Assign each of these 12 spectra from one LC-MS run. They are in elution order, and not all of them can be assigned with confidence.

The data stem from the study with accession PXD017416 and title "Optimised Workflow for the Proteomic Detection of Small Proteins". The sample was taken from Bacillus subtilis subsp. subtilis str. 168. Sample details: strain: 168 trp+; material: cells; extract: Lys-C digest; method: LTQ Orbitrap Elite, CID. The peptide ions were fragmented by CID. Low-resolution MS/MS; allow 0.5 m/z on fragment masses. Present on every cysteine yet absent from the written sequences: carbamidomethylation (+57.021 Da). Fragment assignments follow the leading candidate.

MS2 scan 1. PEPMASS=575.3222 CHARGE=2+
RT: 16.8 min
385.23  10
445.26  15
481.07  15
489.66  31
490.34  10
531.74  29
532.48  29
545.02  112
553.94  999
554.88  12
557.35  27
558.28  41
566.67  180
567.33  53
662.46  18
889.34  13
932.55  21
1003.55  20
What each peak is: 566.67 (precursor-H2O^2); 558.28 (b5-H2O); 557.35 (y5-NH3); 932.55 (b8); 1003.55 (b9); 445.26 (y4)
Best match: [+43.0058]-TFRAGEKVAK
Confidence: 30%
Alternatives: TFRAGEK[+43.0058]VAK - 10%
Positional isomers that this scan does not fully resolve.
Precursor neutral mass: 1148.630 Da

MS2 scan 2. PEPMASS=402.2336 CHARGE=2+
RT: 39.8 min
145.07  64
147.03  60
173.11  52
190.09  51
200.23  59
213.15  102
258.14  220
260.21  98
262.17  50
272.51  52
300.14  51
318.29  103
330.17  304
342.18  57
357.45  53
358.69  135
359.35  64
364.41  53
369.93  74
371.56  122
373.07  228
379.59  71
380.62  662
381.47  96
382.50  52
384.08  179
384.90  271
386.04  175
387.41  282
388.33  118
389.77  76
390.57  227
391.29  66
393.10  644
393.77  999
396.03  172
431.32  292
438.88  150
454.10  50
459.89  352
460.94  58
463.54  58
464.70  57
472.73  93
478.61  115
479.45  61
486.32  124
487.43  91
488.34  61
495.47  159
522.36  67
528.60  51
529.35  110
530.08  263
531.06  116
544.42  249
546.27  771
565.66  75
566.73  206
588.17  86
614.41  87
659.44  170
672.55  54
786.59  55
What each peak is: 546.27 (y4); 393.10 (precursor-H2O^2); 330.17 (y5^2); 431.32 (y3); 373.07 (b4); 258.14 (b3); 659.44 (y5); 358.69 (y6^2); 486.32 (b5); 529.35 (y4-NH3); 318.29 (y2); 145.07 (b2); 147.03 (y1); 300.14 (y2-H2O)
Best match: SGLDLK[+43.0058]K
Confidence: 45%
Alternatives: SGLDLKK[+43.0058] - 45%
Positional isomers that this scan does not fully resolve.
Precursor neutral mass: 802.453 Da

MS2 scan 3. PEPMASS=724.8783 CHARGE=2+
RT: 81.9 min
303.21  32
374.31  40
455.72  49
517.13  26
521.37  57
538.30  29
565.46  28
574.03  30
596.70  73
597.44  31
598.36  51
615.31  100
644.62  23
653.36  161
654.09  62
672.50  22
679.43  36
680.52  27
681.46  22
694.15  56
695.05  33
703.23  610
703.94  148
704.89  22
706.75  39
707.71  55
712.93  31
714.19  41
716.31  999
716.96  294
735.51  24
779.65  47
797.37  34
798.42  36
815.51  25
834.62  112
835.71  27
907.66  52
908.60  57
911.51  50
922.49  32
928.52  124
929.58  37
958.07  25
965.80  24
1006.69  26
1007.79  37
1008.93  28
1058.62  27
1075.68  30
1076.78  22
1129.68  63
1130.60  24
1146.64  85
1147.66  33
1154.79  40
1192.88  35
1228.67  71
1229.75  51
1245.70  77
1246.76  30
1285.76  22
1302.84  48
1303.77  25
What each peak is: 716.31 (precursor-H2O^2); 928.52 (b8); 834.62 (y8); 615.31 (b5); 1146.64 (b10); 1245.70 (b11); 1228.67 (b11-NH3); 1129.68 (b10-NH3); 521.37 (y5); 598.36 (b5-NH3); 1229.75 (b11-NH3 isotope); 911.51 (b8-NH3); 1302.84 (b12); 374.31 (y4); 929.58 (b8 isotope); 798.42 (b7-NH3); 797.37 (b7-H2O); 1147.66 (b10 isotope); 303.21 (y3); 597.44 (b5-H2O); 1246.76 (b11 isotope); 1075.68 (b9); 835.71 (y8 isotope); 1058.62 (b9-NH3); 1303.77 (b12 isotope); 815.51 (b7); 1130.60 (b10-NH3 isotope); 735.51 (y7); 1285.76 (b12-NH3); 1076.78 (b9 isotope)
Best match: [+43.0058]-REGNDVTLFAVGK
Confidence: 70%
Precursor neutral mass: 1447.742 Da

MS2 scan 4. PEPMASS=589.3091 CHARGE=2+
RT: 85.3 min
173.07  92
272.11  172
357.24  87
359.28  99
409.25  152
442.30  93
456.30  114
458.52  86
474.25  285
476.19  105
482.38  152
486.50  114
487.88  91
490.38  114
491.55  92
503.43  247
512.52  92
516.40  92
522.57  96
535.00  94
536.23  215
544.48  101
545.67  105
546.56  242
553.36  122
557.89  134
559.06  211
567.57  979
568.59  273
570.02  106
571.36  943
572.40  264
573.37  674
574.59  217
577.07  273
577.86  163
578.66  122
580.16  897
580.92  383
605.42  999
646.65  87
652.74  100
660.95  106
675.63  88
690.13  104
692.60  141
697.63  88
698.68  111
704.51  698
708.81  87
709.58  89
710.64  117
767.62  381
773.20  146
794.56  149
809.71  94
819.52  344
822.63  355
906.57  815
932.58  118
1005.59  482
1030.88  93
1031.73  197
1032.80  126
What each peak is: 605.42 (y5); 580.16 (precursor-H2O^2); 906.57 (y8); 704.51 (y6); 573.37 (b5); 1005.59 (y9); 819.52 (y7); 474.25 (b4); 503.43 (y9^2); 272.11 (b2); 409.25 (y3); 932.58 (b8); 490.38 (y4-H2O); 456.30 (b4-H2O); 359.28 (b3); 173.07 (b1)
Best match: [+43.0058]-EVSDVPVYVK
Confidence: 90%
Precursor neutral mass: 1176.604 Da

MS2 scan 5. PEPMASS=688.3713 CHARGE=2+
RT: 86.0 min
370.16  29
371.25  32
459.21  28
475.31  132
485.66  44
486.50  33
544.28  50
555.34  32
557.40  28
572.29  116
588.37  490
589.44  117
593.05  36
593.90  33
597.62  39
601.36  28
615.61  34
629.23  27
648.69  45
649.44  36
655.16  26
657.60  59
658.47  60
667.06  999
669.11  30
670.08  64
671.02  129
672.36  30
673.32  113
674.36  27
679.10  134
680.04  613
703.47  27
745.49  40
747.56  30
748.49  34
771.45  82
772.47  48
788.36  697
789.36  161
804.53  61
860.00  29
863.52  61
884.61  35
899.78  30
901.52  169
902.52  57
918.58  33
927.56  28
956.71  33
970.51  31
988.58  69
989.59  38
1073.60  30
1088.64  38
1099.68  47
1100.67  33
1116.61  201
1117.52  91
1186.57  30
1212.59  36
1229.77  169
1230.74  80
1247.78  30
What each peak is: 788.36 (b6); 588.37 (y5); 1116.61 (b9); 1229.77 (b10); 901.52 (b7); 789.36 (b6 isotope); 475.31 (y4); 589.44 (y5 isotope); 572.29 (b4); 673.32 (b5); 1117.52 (b9 isotope); 771.45 (b6-NH3); 1230.74 (b10 isotope); 988.58 (b8); 804.53 (y7); 902.52 (b7 isotope); 544.28 (a4); 772.47 (b6-NH3 isotope); 989.59 (b8 isotope); 1212.59 (b10-NH3); 371.25 (y3-NH3); 555.34 (b4-NH3); 970.51 (b8-H2O); 601.36 (y10^2); 459.21 (b3); 703.47 (y6); 674.36 (b5 isotope)
Best match: [+43.0058]-MRQITDISQLK
Confidence: 80%
Precursor neutral mass: 1374.728 Da

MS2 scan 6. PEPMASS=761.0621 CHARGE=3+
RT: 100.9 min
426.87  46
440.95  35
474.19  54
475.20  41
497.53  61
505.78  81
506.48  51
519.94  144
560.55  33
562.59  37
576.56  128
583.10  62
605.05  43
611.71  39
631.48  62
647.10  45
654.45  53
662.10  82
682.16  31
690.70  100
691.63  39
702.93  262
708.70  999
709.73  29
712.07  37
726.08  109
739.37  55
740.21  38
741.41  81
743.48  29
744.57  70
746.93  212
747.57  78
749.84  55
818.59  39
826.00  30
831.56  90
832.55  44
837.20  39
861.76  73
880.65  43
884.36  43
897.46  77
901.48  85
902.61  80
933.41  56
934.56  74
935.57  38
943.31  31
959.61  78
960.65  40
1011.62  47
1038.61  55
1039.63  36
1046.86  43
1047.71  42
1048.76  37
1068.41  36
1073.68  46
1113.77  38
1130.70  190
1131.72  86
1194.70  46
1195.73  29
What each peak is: 708.70 (y21^3); 1130.70 (y13); 519.94 (b8^2); 576.56 (b9^2); 726.08 (b13^2); 690.70 (b12^2); 831.56 (y9); 1131.72 (y13 isotope); 901.48 (b7); 662.10 (b11^2); 741.41 (b6); 959.61 (y11); 744.57 (y8); 631.48 (y7); 1038.61 (b8); 654.45 (b5); 1073.68 (y12); 832.55 (y9 isotope); 960.65 (y11 isotope); 826.00 (b15^2)
Best match: [+43.0058]-DLRLISCHLGNGASIAAVEGGK
Confidence: 75%
Precursor neutral mass: 2280.164 Da

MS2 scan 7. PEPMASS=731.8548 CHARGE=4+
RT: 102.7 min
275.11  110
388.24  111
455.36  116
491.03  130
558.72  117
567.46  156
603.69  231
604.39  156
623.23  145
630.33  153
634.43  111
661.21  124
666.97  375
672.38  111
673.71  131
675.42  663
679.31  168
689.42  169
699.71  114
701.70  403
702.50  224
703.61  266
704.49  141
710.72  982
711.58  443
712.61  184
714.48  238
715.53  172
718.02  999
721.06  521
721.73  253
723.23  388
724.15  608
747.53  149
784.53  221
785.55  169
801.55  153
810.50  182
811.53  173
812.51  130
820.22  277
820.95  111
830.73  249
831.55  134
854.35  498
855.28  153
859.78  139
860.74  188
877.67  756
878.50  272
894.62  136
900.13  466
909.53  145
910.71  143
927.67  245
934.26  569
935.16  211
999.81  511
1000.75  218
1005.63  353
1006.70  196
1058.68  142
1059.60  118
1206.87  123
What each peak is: 877.67 (y16^2); 934.26 (y17^2); 999.81 (y18^2); 854.35 (y24^3); 723.23 (b14^2); 666.97 (y18^3); 820.22 (y15^2); 830.73 (y23^3); 927.67 (b9); 784.53 (y14^2); 679.31 (b13^2); 909.53 (b9-H2O); 1058.68 (b10); 859.78 (b16^2); 1059.60 (b10 isotope); 672.38 (y12^2)
Best match: [+43.0058]-AIHAGFTSVMIDASHHPFEENVATTAK
Confidence: 45%
Precursor neutral mass: 2923.390 Da

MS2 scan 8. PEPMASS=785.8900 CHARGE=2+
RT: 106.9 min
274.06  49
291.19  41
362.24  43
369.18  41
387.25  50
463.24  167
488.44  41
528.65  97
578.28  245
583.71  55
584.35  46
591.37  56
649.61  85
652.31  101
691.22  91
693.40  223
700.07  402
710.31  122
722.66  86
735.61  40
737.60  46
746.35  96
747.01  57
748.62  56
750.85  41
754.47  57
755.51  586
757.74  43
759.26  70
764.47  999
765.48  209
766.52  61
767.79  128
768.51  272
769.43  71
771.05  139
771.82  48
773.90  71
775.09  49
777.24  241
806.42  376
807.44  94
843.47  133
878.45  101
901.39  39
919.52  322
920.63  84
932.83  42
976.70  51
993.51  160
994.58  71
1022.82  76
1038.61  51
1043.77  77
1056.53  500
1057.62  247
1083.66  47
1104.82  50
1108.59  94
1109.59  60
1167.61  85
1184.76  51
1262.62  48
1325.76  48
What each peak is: 1056.53 (y10); 700.07 (y13^2); 806.42 (y8); 919.52 (y9); 1057.62 (y10 isotope); 578.28 (y6); 693.40 (y7); 463.24 (y5); 993.51 (b8); 878.45 (b7); 652.31 (b5); 528.65 (y10^2); 807.44 (y8 isotope); 1108.59 (b9); 1167.61 (y11-NH3); 649.61 (y12^2); 920.63 (y9 isotope); 994.58 (b8 isotope); 1109.59 (b9 isotope); 1038.61 (y10-H2O); 387.25 (b3); 274.06 (b2); 1262.62 (b11-H2O); 362.24 (y4); 369.18 (b3-H2O); 291.19 (y3); 901.39 (y9-H2O)
Best match: [+43.0058]-ETLQHLLDDTASGK
Confidence: 85%
Precursor neutral mass: 1569.765 Da

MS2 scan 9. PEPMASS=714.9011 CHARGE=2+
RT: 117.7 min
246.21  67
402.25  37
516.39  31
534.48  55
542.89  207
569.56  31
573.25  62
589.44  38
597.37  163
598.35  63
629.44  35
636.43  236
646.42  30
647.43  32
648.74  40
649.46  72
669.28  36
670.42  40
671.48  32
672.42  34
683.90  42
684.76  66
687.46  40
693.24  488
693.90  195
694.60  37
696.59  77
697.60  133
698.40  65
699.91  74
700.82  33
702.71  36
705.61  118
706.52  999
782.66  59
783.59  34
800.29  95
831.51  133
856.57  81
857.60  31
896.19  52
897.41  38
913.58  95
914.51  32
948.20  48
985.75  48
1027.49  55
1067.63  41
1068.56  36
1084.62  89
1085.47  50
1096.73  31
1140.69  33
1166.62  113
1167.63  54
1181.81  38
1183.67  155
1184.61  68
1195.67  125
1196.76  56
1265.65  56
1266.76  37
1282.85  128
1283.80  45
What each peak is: 542.89 (b9^2); 1183.67 (b10); 1282.85 (b11); 1166.62 (b10-NH3); 913.58 (b7); 1084.62 (b9); 856.57 (y8); 1184.61 (b10 isotope); 246.21 (y2); 573.25 (b4); 1265.65 (b11-NH3); 1027.49 (b8); 1167.63 (b10-NH3 isotope); 1085.47 (b9 isotope); 985.75 (y9); 1283.80 (b11 isotope); 1067.63 (b9-NH3); 670.42 (b5-NH3); 687.46 (b5); 1266.76 (b11-NH3 isotope); 402.25 (y4); 669.28 (b5-H2O); 629.44 (y6); 914.51 (b7 isotope); 516.39 (y5); 857.60 (y8 isotope)
Best match: [+43.0058]-RIMENLLNGVVK
Confidence: 80%
Precursor neutral mass: 1427.788 Da

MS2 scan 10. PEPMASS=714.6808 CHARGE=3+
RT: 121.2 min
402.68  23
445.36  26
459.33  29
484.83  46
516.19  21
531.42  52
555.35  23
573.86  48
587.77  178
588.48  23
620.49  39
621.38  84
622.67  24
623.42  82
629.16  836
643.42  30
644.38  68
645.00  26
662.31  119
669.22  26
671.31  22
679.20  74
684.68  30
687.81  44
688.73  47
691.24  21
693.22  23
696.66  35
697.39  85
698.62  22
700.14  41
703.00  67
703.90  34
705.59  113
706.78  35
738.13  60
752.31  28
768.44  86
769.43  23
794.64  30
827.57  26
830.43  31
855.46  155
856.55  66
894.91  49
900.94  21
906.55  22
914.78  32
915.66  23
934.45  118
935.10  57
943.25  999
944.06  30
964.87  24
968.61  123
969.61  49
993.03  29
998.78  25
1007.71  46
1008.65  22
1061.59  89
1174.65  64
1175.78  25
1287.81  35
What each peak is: 943.25 (y16^2); 629.16 (y16^3); 587.77 (b10^2); 855.46 (y7); 968.61 (y8); 662.31 (y17^3); 934.45 (y16-NH3^2 or y16-H2O^2); 1061.59 (b9); 768.44 (y6); 621.38 (y5); 623.42 (y16-H2O^3 or y16-NH3^3); 644.38 (b11^2); 856.55 (y7 isotope); 1174.65 (b10); 738.13 (y12^2); 531.42 (b9^2); 969.61 (y8 isotope); 484.83 (y8^2); 1287.81 (b11); 794.64 (y13^2); 1175.78 (b10 isotope); 555.35 (b5); 769.43 (y6 isotope)
Best match: [+43.0058]-DVPEALHQQILSFCEANK
Confidence: 80%
Precursor neutral mass: 2141.021 Da

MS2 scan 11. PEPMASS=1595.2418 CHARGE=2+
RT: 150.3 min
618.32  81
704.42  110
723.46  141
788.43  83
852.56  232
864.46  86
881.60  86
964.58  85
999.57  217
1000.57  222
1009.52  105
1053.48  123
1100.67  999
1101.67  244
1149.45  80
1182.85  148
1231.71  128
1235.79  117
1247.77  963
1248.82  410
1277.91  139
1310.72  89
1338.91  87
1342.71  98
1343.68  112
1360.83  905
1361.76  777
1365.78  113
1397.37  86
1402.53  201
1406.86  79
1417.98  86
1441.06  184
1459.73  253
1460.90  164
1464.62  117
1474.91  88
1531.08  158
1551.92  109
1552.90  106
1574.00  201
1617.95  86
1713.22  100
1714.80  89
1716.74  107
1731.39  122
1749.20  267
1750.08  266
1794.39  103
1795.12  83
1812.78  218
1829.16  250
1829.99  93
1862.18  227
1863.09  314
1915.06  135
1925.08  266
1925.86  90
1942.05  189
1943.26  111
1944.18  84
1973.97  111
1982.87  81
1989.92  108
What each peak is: 1100.67 (y9); 1247.77 (y10); 1360.83 (y11); 1361.76 (y11 isotope); 1248.82 (y10 isotope); 1863.09 (y15 isotope); 1925.08 (b17-NH3); 1101.67 (y9 isotope); 852.56 (y7); 1862.18 (y15); 999.57 (y8); 1942.05 (b17); 723.46 (y6); 1310.72 (b12-NH3); 881.60 (b8-H2O)
Best match: NITIVDDQGNEQLCEVLFTFENEEFGK selected as M+1
Confidence: 85%
Precursor neutral mass: 3188.469 Da (M+1 peak)

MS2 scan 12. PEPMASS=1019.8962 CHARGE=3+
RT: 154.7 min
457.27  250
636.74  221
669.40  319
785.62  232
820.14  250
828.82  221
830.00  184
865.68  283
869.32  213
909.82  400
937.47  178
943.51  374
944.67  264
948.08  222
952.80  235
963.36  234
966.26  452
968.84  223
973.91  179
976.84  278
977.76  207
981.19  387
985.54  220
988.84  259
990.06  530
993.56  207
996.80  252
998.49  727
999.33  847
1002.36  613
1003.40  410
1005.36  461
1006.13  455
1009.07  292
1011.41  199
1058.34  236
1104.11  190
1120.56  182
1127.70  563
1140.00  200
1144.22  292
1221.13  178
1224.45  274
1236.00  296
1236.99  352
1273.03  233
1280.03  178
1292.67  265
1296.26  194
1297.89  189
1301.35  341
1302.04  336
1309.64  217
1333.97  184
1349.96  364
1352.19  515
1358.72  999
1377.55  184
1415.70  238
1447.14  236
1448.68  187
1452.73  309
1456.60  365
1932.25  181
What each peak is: 1358.72 (b26^2); 1127.70 (y10); 966.26 (b19^2); 909.82 (b18^2); 943.51 (y8); 1456.60 (b28^2); 1236.99 (b24^2); 1301.35 (b25^2); 1292.67 (b25-NH3^2 or b25-H2O^2); 944.67 (y8 isotope); 457.27 (y4); 1058.34 (b21^2); 1297.89 (y12); 1333.97 (b12); 937.47 (b8)
Best match: [+43.0058]-QNLPESPKIGLILGSGLGILADEIENPVK
Confidence: 70%
Alternatives: QNLPESPK[+43.0058]IGLILGSGLGILADEIENPVK - 15%
Positional isomers that this scan does not fully resolve.
Precursor neutral mass: 3056.667 Da